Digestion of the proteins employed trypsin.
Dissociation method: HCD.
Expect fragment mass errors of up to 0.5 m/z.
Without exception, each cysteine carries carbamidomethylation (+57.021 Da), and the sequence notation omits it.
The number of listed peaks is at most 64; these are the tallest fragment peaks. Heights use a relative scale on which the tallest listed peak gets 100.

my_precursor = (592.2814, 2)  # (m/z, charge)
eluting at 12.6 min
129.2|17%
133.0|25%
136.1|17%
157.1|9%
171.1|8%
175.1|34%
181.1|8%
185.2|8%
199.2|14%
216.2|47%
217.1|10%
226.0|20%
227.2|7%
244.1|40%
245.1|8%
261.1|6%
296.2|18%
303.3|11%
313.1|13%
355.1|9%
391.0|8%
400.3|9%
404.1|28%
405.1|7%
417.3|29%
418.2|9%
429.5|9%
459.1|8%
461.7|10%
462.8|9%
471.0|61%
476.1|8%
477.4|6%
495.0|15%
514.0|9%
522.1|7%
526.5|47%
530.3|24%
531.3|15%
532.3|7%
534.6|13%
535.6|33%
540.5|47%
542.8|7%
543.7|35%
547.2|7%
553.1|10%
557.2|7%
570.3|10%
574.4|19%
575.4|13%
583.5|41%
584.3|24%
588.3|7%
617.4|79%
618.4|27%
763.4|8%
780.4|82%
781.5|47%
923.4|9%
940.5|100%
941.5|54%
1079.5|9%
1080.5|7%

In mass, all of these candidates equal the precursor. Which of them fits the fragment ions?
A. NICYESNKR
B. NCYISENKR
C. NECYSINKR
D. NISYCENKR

Final answer: C, NECYSINKR.

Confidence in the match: 99%
Annotation: 175.1 -> y(1)+, 303.3 -> y(2)+, 417.3 -> y(3)+, 530.3 -> y(4)+, 617.4 -> y(5)+, 780.4 -> y(6)+, 391.0 -> y(6)++, 940.5 -> y(7)+, 471.0 -> y(7)++, 535.6 -> y(8)++, 244.1 -> b(2)+, 404.1 -> b(3)+, 157.1 -> y(1)-H2O+, 763.4 -> y(6)-NH3+, 923.4 -> y(7)-NH3+, 226.0 -> b(2)-H2O+, 216.2 -> a(2)+, 583.5 -> precursor-H2O++, 136.1 -> imm(Y), 405.1 -> b(3)+ 13C, 418.2 -> y(3)+ 13C, 618.4 -> y(5)+ 13C, 781.5 -> y(6)+ 13C, 941.5 -> y(7)+ 13C